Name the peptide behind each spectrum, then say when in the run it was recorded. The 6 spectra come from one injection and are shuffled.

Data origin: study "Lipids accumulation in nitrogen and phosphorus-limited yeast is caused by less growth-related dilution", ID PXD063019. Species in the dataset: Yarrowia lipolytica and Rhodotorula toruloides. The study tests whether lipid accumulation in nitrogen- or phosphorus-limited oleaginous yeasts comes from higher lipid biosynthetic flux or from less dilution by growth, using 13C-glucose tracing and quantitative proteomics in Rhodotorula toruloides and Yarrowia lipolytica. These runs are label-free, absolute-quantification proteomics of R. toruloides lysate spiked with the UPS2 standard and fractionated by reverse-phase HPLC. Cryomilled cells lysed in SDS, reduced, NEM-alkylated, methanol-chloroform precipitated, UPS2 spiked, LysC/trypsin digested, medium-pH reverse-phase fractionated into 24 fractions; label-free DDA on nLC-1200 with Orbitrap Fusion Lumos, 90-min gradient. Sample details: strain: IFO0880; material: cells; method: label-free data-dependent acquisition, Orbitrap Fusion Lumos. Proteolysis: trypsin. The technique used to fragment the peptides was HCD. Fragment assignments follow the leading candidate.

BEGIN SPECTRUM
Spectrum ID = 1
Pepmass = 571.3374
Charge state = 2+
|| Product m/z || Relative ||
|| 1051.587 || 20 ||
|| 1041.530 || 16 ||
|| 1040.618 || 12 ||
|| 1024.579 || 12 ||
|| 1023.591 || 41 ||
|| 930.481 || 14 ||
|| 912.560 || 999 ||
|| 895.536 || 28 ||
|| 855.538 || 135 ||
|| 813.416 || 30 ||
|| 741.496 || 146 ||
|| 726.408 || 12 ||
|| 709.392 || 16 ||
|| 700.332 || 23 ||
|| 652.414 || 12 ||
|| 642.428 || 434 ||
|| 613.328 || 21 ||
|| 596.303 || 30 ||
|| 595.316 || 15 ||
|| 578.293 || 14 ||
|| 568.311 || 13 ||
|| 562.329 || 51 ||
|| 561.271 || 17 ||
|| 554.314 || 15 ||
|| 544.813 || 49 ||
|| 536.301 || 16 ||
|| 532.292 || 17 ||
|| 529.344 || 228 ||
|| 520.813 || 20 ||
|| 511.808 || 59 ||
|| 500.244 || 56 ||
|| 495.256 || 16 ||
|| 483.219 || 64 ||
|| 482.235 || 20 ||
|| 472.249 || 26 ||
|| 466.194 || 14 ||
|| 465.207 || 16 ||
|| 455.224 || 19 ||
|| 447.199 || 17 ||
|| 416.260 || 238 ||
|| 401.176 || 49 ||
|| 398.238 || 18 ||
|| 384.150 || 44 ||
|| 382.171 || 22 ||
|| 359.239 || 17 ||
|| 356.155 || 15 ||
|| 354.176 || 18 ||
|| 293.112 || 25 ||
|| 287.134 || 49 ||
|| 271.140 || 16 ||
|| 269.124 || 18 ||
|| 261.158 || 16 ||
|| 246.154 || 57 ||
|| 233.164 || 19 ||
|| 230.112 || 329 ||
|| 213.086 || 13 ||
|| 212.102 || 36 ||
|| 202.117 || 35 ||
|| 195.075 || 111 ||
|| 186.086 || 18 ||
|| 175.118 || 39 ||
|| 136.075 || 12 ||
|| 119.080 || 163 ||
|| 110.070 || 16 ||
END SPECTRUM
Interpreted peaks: 175.118 y1 +R, 246.154 y2 +A, 359.239 y3 +L, 416.260 y4 +G, 529.344 y5 +L, 642.428 y6 +L, 741.496 y7 +V, 855.538 y8 +N, 912.560 y9 +G, 1040.618 y10 +Q, 520.813 y10++, 230.112 b2 +TQ, 287.134 b3 +G, 401.176 b4 +N, 500.244 b5 +V, 613.328 b6 +L, 726.408 b7 +L, 895.536 y9-NH3, 1023.591 y10-NH3, 212.102 b2-H2O, 213.086 b2-NH3, 269.124 b3-H2O, 384.150 b4-NH3, 482.235 b5-H2O, 483.219 b5-NH3, 595.316 b6-H2O, 596.303 b6-NH3, 709.392 b7-NH3, 202.117 a2, 472.249 a5, 562.329 precursor-H2O++, 186.086 internal QG, 271.140 internal GNV
First choice: TQGNVLLGLAR (99%)
Recorded at 60.2 min

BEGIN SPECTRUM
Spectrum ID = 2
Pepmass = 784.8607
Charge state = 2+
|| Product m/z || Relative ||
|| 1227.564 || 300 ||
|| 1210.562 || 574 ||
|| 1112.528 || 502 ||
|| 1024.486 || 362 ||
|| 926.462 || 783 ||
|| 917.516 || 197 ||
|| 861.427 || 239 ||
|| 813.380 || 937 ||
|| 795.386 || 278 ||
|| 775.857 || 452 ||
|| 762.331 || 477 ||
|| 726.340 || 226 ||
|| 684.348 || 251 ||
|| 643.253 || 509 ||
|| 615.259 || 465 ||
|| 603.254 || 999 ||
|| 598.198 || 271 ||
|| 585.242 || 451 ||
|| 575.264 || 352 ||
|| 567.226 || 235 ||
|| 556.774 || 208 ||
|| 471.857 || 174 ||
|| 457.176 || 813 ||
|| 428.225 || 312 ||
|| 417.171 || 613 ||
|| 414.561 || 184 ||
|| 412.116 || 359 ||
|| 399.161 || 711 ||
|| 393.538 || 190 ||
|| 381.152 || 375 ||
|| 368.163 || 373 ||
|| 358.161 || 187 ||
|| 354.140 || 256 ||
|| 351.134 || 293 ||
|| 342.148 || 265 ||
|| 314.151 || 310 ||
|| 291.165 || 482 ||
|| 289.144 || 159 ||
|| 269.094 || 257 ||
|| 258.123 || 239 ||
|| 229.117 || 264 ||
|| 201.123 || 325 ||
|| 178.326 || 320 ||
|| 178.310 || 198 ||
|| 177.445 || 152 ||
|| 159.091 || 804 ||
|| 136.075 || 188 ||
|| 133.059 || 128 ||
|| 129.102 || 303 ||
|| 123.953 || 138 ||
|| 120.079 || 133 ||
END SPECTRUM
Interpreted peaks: 291.165 y3 +GSK, 428.225 y4 +H, 684.348 y6 +QQ, 813.380 y7 +E, 926.462 y8 +L, 1112.528 y9 +W, 556.774 y9++, 1227.564 y10 +D, 342.148 b2 +C(nem)I, 457.176 b3 +D, 643.253 b4 +W, 129.102 y1-H2O, 795.386 y7-H2O, 1210.562 y10-NH3, 314.151 a2, 615.259 a4, 775.857 precursor-H2O++, 201.123 internal ID-CO, 229.117 internal ID, 159.091 imm. W
First choice: C(nem)IDWLEQQHGSK (99%)
Recorded at 72.3 min

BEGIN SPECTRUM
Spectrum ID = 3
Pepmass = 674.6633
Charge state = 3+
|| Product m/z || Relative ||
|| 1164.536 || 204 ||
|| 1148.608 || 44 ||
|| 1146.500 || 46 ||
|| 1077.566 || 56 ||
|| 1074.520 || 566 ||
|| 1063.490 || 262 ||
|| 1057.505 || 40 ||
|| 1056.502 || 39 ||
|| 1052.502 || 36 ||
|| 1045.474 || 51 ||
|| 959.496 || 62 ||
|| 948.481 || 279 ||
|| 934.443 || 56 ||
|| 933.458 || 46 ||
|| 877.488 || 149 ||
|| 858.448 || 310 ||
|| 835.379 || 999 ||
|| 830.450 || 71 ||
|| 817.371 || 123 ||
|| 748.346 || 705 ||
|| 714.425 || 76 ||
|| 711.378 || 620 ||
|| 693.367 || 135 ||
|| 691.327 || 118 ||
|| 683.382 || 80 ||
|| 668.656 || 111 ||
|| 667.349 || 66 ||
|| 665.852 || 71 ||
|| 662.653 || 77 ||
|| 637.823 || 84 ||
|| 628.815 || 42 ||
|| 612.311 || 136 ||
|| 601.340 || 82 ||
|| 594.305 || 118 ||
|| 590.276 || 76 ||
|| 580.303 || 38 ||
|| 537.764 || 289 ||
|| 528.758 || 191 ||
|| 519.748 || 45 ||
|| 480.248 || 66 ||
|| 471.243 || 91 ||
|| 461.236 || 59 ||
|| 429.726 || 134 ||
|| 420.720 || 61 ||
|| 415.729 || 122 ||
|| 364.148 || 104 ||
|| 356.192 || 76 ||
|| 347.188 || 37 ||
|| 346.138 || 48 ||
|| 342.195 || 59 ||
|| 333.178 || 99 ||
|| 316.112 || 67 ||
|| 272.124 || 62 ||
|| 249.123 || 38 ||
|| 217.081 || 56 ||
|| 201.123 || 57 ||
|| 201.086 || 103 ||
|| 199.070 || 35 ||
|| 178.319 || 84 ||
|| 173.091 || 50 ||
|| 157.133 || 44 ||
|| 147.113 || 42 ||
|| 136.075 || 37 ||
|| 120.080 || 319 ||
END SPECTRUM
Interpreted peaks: 147.113 y1 +K, 333.178 y3 +GE, 461.236 y4 +Q, 590.276 y5 +E, 691.327 y6 +T, 748.346 y7 +G, 835.379 y8 +S, 1063.490 y10 +DL, 1164.536 y11 +T, 612.311 b6, 711.378 b7 +V, 356.192 b7++, 858.448 b8 +F, 429.726 b8++, 959.496 b9 +T, 480.248 b9++, 1074.520 b10 +D, 537.764 b10++, 594.305 b11++ +L, 637.823 b12++ +S, 817.371 y8-H2O, 1045.474 y10-H2O, 693.367 b7-H2O, 347.188 b7-H2O++, 420.720 b8-H2O++, 471.243 b9-H2O++, 1056.502 b10-H2O, 1057.505 b10-NH3, 528.758 b10-H2O++, 628.815 b12-H2O++, 683.382 a7, 830.450 a8, 668.656 precursor-H2O+++, 199.070 internal TD-H2O, 201.123 internal TV, 217.081 internal TD, 249.123 internal FT, 346.138 internal FTD-H2O, 364.148 internal FTD, 120.080 imm. F
First choice: EGRAPTVFTDLSGTEQGEK (99%)
Recorded at 49.9 min

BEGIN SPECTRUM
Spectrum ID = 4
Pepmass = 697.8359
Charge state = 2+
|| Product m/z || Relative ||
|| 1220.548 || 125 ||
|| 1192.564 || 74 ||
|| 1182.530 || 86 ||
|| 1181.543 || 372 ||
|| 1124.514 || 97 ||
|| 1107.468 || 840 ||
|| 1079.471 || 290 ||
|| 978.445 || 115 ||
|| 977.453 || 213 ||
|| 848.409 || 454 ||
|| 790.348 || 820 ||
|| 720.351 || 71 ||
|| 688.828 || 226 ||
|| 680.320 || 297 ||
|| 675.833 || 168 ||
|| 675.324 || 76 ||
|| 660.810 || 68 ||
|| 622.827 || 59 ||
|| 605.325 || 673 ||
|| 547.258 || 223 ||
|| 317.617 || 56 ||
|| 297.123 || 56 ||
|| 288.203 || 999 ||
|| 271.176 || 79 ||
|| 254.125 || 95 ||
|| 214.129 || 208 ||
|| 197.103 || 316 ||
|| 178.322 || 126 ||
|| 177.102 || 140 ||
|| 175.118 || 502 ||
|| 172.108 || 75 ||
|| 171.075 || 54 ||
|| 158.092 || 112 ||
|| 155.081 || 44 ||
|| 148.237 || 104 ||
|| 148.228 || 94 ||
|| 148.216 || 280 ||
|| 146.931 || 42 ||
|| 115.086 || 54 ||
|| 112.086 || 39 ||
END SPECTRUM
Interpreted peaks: 175.118 y1 +R, 288.203 y2 +I, 605.325 y5 +TSE, 720.351 y6 +D, 848.409 y8 +GA, 977.453 y9 +E, 1124.514 y10 +F, 1181.543 y11 +G, 214.129 b2 +GR, 547.258 b5 +GFE, 675.324 b7 +GA, 790.348 b8 +D, 1107.468 b11 +TSE, 1220.548 b12 +I, 158.092 y1-NH3, 271.176 y2-NH3, 660.810 y12-NH3++, 197.103 b2-NH3, 254.125 b3-NH3, 1079.471 a11, 1192.564 a12, 688.828 precursor-H2O++, 112.086 imm. R-NH3
First choice: GRGFEGADTSEIR (99%)
Recorded at 30.3 min

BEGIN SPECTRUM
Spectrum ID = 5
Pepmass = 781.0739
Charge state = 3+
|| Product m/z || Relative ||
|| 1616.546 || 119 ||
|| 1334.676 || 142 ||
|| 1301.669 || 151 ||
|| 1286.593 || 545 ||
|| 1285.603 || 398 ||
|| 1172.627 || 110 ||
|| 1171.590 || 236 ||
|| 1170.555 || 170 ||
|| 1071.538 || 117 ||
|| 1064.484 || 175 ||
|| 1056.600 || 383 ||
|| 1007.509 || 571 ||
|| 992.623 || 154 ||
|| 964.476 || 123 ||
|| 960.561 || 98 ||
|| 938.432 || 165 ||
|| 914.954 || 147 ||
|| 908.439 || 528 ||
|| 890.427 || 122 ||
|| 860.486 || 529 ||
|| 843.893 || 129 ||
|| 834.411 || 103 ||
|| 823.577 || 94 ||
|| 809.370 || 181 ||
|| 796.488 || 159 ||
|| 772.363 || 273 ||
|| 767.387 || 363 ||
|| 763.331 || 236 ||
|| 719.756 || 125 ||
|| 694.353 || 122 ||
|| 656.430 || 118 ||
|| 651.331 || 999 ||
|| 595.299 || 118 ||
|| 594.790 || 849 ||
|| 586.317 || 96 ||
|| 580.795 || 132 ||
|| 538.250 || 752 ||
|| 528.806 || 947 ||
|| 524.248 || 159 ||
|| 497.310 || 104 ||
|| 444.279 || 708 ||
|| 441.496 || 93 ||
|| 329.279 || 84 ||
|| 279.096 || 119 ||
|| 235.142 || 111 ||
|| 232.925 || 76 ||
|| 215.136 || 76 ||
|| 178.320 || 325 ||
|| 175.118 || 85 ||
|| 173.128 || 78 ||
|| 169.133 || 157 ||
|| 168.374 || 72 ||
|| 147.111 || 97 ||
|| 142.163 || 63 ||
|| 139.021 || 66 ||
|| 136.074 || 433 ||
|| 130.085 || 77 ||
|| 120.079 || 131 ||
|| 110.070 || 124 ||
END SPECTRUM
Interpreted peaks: 147.111 y1 +K, 444.279 y4 +PSL, 656.430 y6 +IV, 860.486 y8 +GM(ox), 1056.600 y10 +PV, 528.806 y10++, 586.317 y11++ +D, 1334.676 y12 +Y, 215.136 b2 +IT, 538.250 b5 +EGH, 694.353 b7 +GV, 809.370 b8 +D, 908.439 b9 +V, 1007.509 b10 +V, 1170.555 b11 +Y, 1285.603 b12 +D, 130.085 y1-NH3, 796.488 y8-CH4SO, 890.427 b9-H2O, 279.096 internal YD, 110.070 imm. H, 136.074 imm. Y
First choice: ITEGHGVDVVYDPVGM(ox)IVPSLK (99%)
Recorded at 77.3 min

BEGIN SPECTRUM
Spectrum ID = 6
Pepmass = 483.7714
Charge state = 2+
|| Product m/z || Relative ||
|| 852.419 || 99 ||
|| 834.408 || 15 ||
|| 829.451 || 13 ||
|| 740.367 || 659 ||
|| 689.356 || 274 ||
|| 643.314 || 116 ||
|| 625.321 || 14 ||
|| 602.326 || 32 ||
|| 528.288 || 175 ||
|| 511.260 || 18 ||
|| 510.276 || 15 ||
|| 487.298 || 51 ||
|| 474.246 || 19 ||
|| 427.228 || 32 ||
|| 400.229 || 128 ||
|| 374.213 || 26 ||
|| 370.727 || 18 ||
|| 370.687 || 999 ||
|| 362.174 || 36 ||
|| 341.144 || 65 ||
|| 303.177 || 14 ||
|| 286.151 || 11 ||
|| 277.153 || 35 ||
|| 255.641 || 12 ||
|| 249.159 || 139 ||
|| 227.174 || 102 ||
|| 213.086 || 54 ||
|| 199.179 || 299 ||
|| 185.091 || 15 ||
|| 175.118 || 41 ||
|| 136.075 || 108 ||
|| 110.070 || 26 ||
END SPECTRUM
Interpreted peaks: 175.118 y1 +R, 303.177 y2 +Q, 400.229 y3 +P, 528.288 y4 +Q, 643.314 y5 +D, 740.367 y6 +P, 370.687 y6++, 427.228 y7++ +L, 227.174 b2 +LL, 286.151 y2-NH3, 510.276 y4-H2O, 511.260 y4-NH3, 362.174 y6-NH3++, 199.179 a2, 185.091 internal PD-CO, 213.086 internal PD, 341.144 internal PDQ
First choice: LLPDQPQR (99%)
Probably co-isolated: IYSDIAQR, charge 2, m/z 483.26; its peaks: 277.153 b2, 374.213 y3, 487.298 y4, 602.326 y5, 689.356 y6, 852.419 y7
Recorded at 29.7 min